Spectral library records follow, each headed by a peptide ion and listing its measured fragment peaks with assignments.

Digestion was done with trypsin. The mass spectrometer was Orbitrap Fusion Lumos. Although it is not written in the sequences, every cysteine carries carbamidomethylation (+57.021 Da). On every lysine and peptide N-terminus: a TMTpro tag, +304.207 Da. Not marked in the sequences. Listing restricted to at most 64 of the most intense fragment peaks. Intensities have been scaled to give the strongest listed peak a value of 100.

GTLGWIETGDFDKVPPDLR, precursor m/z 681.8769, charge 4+
120.08 <34> "imm(F)"
159.09 <50> "imm(W)"
225.04 <19>
226.82 <100>
226.83 <22>
230.17 <8>
239.09 <20>
243.35 <8>
288.20 <59> "y2"
299.06 <9>
299.17 <8> "y5^2"
302.64 <6>
305.21 <20> "tag ion"
314.96 <7>
334.17 <6>
356.41 <7>
357.76 <7>
388.29 <16>
396.24 <16>
404.28 <9>
418.30 <9>
441.73 <16>
451.32 <41>
463.28 <19> "b2"
470.24 <27>
470.74 <40>
500.28 <9> "y4"
505.76 <12>
548.37 <13> "a3"
564.85 <19> "y7^2"
576.36 <24> "b3"
597.33 <63> "y5"
606.34 <18>
632.85 <17>
633.39 <98> "b4"
668.32 <10>
677.34 <7>
689.41 <12>
696.40 <25> "y6"
702.39 <53>
716.46 <17>
745.26 <13>
753.41 <20> "y10^2"
781.92 <18> "y11^2"
782.43 <24> "y11^2+i"
791.47 <29> "a5"
815.47 <23>
819.47 <51> "b5"
832.96 <25>
888.46 <16> "y13-NH3^2"
896.97 <11> "y13^2"
897.47 <25>
932.56 <11> "b6"
939.46 <12>
940.48 <11>
945.93 <8>
962.54 <10>
1011.52 <11>
1033.57 <8>
1081.57 <10>
1082.55 <17>
1197.62 <8>
1206.64 <9>
2499.43 <8>
Est. probability: 0.99

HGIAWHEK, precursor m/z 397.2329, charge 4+
110.07 <17> "imm(H)"
175.12 <18>
207.64 <21>
221.64 <14> "b1^2"
222.10 <4>
226.83 <13>
230.17 <4>
236.15 <3>
245.12 <11>
250.15 <6> "b2^2"
292.70 <8>
305.21 <14> "tag ion"
306.69 <4> "b3^2"
326.86 <12>
342.21 <4> "b4^2"
359.21 <17> "y3^2"
388.26 <19>
414.28 <2> "a1"
418.30 <23>
442.28 <5> "b1"
443.74 <2> "y4-NH3^2"
450.32 <2>
451.32 <13> "y1"
452.25 <2> "y4^2"
487.77 <3> "y5^2"
499.29 <12> "b2"
504.39 <2>
531.38 <11>
532.34 <2>
532.39 <20>
561.36 <3>
564.36 <5>
572.82 <2> "y7^2"
580.36 <15> "y2"
591.42 <3>
619.42 <10>
631.39 <20>
632.39 <100>
635.40 <28>
636.40 <54>
638.41 <79>
717.42 <4> "y3"
745.37 <1>
814.39 <1>
869.49 <2> "b5"
983.52 <1>
1105.78 <1>
1156.21 <1>
Est. probability: 0.99

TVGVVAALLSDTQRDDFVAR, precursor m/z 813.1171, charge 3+
121.54 <5>
175.12 <17> "y1"
226.81 <8>
226.82 <95>
230.17 <5>
244.06 <4>
305.21 <8> "tag ion"
330.11 <4>
331.21 <5>
380.75 <9>
406.26 <9> "b1"
416.27 <24>
417.18 <9>
451.32 <11>
451.79 <8>
492.29 <43> "y4"
505.33 <7> "b2"
554.28 <34> "y9^2"
562.35 <11> "b3"
607.32 <18> "y5"
632.33 <5>
661.42 <17> "b4"
745.23 <7>
749.38 <9>
760.49 <11> "b5"
796.47 <11>
798.78 <5>
807.12 <8> "p-H2O^3"
807.44 <10> "p-NH3^3"
807.78 <17> "p-NH3^3+i"
831.53 <10> "b6"
902.56 <13> "b7"
916.02 <9> "b15^2"
916.52 <12> "b15^2+i"
967.51 <11>
973.53 <6> "b16^2"
974.03 <20>
1015.66 <5> "b8"
1016.54 <9> "y19^2"
1047.06 <5> "b17^2"
1097.10 <12>
1130.59 <19>
1132.61 <20>
1138.60 <38>
1139.10 <100>
1141.11 <58>
1292.59 <12> "y11-NH3"
1330.79 <6> "b11"
1405.68 <9> "y12-NH3"
1660.83 <9> "y15-NH3"
1785.91 <6>
2177.00 <6>
2277.61 <5>
2341.58 <5>
Est. probability: 0.99